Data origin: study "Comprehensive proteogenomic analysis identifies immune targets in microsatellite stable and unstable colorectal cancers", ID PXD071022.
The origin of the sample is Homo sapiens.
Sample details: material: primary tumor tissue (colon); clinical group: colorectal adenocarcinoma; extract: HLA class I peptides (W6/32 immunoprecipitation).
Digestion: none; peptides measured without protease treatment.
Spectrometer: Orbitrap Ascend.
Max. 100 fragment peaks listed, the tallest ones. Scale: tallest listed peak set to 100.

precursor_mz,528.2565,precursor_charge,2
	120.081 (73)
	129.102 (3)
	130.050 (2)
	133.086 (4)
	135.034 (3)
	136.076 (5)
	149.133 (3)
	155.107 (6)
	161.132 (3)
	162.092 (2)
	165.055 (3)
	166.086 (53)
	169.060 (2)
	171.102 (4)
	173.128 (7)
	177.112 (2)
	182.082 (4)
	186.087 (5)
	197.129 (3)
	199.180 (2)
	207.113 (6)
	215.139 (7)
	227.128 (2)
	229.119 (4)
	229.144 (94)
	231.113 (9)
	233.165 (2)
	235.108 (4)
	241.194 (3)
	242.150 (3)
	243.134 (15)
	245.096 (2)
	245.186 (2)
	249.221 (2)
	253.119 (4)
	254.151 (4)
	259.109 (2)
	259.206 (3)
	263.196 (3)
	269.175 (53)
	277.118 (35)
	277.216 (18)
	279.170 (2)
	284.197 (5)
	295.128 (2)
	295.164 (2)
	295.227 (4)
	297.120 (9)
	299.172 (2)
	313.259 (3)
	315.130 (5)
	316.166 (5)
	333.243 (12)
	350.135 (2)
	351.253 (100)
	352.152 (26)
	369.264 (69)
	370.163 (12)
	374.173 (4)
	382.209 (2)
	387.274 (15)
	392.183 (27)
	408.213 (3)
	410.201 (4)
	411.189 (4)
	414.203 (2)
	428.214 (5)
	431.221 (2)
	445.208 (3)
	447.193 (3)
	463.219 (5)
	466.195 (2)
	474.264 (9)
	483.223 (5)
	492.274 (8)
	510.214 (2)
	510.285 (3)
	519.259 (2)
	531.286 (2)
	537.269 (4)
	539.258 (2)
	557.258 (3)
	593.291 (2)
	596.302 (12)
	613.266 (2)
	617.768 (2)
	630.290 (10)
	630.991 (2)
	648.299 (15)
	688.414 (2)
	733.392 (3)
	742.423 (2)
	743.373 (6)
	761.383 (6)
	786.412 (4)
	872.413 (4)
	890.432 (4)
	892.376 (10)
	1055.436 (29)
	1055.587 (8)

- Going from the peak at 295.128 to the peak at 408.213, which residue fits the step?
  Spacing 113.085 -> leucine or isoleucine (L/I), residue mass 113.084.

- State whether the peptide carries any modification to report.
  No.

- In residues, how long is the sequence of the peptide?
  9 residues long.

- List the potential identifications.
  - FSVEGQLEF (confidence 99%)

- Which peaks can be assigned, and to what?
  m/z 166.086: y1
m/z 295.128: y2
m/z 408.213: y3
m/z 593.291: y5
m/z 235.108: b2
m/z 463.219: b4
m/z 648.299: b6
m/z 761.383: b7
m/z 890.432: b8
m/z 277.118: y2-18
m/z 316.166: b3-18
m/z 445.208: b4-18
m/z 630.290: b6-18
m/z 743.373: b7-18
m/z 872.413: b8-18
m/z 207.113: a2
m/z 733.392: a7
m/z 297.120: int. EGQ-18
m/z 299.172: int. GQL
m/z 315.130: int. EGQ
m/z 428.214: int. EGQL
m/z 120.081: F immonium